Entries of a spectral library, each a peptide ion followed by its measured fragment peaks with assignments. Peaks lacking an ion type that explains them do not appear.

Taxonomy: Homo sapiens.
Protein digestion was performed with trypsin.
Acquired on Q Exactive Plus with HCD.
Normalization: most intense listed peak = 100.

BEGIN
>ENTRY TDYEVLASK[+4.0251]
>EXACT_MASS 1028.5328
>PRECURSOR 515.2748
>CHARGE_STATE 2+
|| M/Z || norm. int. || assignment ||
|| 133.127 || 14 || y1-H2O ||
|| 134.112 || 8 || y1-NH3 ||
|| 136.076 || 100 || Imm-Y ||
|| 151.138 || 18 || y1 ||
|| 189.087 || 33 || a2 ||
|| 217.082 || 37 || b2 ||
|| 238.170 || 19 || y2 ||
|| 309.207 || 21 || y3 ||
|| 392.183 || 11 || int(YEV) ||
|| 422.291 || 18 || y4 ||
|| 521.360 || 23 || y5 ||
|| 650.406 || 23 || y6 ||
|| 813.472 || 35 || y7 ||
|| 928.489 || 12 || y8 ||
END
Confidence: 99%

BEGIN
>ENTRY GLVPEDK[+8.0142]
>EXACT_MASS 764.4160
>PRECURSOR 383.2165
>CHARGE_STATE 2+
|| M/Z || norm. int. || assignment ||
|| 84.044 || 5 || Imm-E-H2O ||
|| 86.096 || 33 || Imm-L/I ||
|| 102.055 || 4 || Imm-E ||
|| 137.117 || 8 || y1-H2O ||
|| 143.118 || 84 || a2 ||
|| 155.128 || 8 || y1 ||
|| 169.134 || 3 || int(VP-CO) ||
|| 171.113 || 53 || b2 ||
|| 197.128 || 10 || int(VP) ||
|| 199.107 || 8 || int(PE-CO) ||
|| 227.102 || 9 || int(PE) ||
|| 248.627 || 13 || y4++ ||
|| 252.142 || 5 || y2-H2O ||
|| 253.129 || 2 || y2-NH3 ||
|| 270.154 || 49 || y2 ||
|| 270.182 || 3 || b3 ||
|| 298.161 || 5 || y5++ ||
|| 342.129 || 21 || int(PED) ||
|| 381.186 || 13 || y3-H2O ||
|| 399.196 || 13 || y3 ||
|| 441.199 || 2 || int(VPED) ||
|| 478.239 || 7 || y4-H2O ||
|| 496.249 || 100 || y4 ||
|| 577.312 || 3 || y5-H2O ||
|| 595.318 || 25 || y5 ||
END
Confidence: 98%

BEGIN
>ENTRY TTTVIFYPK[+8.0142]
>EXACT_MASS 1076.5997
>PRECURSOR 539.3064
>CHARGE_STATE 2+
|| M/Z || norm. int. || assignment ||
|| 120.081 || 51 || Imm-F ||
|| 136.076 || 21 || Imm-Y ||
|| 137.117 || 11 || y1-H2O ||
|| 155.129 || 12 || y1 ||
|| 173.129 || 26 || int(TV-CO) ||
|| 175.108 || 68 || a2 ||
|| 183.113 || 6 || int(TV-H2O) ||
|| 185.092 || 32 || b2-H2O ||
|| 185.165 || 4 || int(VI-CO) ||
|| 201.124 || 18 || int(TV) ||
|| 203.103 || 34 || b2 ||
|| 213.160 || 7 || int(VI) ||
|| 233.165 || 5 || int(IF-CO) ||
|| 234.169 || 14 || y2-H2O ||
|| 252.180 || 100 || y2 ||
|| 261.161 || 9 || int(IF) ||
|| 286.140 || 22 || b3-H2O ||
|| 296.199 || 4 || int(TVI-H2O) ||
|| 314.208 || 18 || int(TVI) ||
|| 360.229 || 9 || int(VIF) ||
|| 385.208 || 7 || b4-H2O ||
|| 415.244 || 31 || y3 ||
|| 461.277 || 13 || int(TVIF) ||
|| 562.313 || 24 || y4 ||
|| 675.396 || 40 || y5 ||
|| 774.467 || 23 || y6 ||
|| 875.513 || 30 || y7 ||
|| 976.558 || 3 || y8 ||
END
Confidence: 99%

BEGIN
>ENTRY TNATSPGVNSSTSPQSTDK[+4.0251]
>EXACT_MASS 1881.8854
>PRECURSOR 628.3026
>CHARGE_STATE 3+
|| M/Z || norm. int. || assignment ||
|| 155.082 || 30 || int(PG) ||
|| 171.077 || 24 || int(TS-H2O) ||
|| 184.073 || 22 || int(NS-H2O) ||
|| 189.088 || 16 || int(TS) ||
|| 202.082 || 17 || int(NS) ||
|| 216.098 || 100 || b2 ||
|| 226.119 || 24 || int(PQ) ||
|| 242.115 || 26 || int(SPG) ||
|| 254.150 || 22 || int(PGV) ||
|| 287.135 || 40 || b3 ||
|| 340.185 || 41 || y6++ ||
|| 343.159 || 17 || int(TSPG) ||
|| 367.209 || 20 || y3 ||
|| 368.195 || 36 || int(PGVN) ||
|| 370.168 || 20 || b4-H2O ||
|| 454.244 || 35 || y4 ||
|| 455.226 || 23 || int(PGVNS) ||
|| 457.204 || 16 || b5-H2O ||
|| 475.216 || 17 || b5 ||
|| 611.274 || 21 || b7-H2O ||
|| 679.357 || 99 || y6 ||
|| 696.339 || 19 || y14-NH3++ ||
|| 704.848 || 28 || y14++ ||
|| 728.352 || 16 || b8 ||
|| 766.389 || 58 || y7 ||
|| 867.443 || 65 || y8 ||
|| 954.466 || 63 || y9 ||
|| 1041.501 || 32 || y10 ||
|| 1155.533 || 22 || y11 ||
END
Confidence: 99%

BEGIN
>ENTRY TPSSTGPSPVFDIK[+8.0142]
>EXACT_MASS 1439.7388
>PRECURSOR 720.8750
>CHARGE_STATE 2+
|| M/Z || norm. int. || assignment ||
|| 155.082 || 12 || int(GP) ||
|| 155.127 || 62 || y1 ||
|| 157.097 || 20 || int(PS-CO) ||
|| 161.092 || 62 || int(ST-CO) ||
|| 171.077 || 31 || int(ST-H2O) ||
|| 171.113 || 85 || a2 ||
|| 185.092 || 32 || int(PS) ||
|| 189.087 || 38 || int(ST) ||
|| 199.108 || 77 || b2 ||
|| 254.114 || 22 || int(PSS-H2O) ||
|| 268.130 || 18 || b3-H2O ||
|| 268.211 || 65 || y2 ||
|| 272.126 || 12 || int(PSS) ||
|| 286.141 || 23 || b3 ||
|| 355.162 || 31 || b4-H2O ||
|| 373.173 || 17 || b4 ||
|| 383.239 || 19 || y3 ||
|| 455.762 || 12 || y8++ ||
|| 456.208 || 16 || b5-H2O ||
|| 459.225 || 39 || int(PVFD) ||
|| 513.231 || 12 || b6-H2O ||
|| 530.309 || 33 || y4 ||
|| 643.310 || 15 || int(PSPVFD) ||
|| 670.355 || 33 || y13++ ||
|| 715.329 || 14 || b8 ||
|| 726.429 || 55 || y6 ||
|| 910.513 || 70 || y8 ||
|| 967.534 || 100 || y9 ||
|| 1068.583 || 60 || y10 ||
|| 1155.612 || 51 || y11 ||
|| 1173.546 || 17 || b12 ||
|| 1242.650 || 67 || y12 ||
END
Confidence: 99%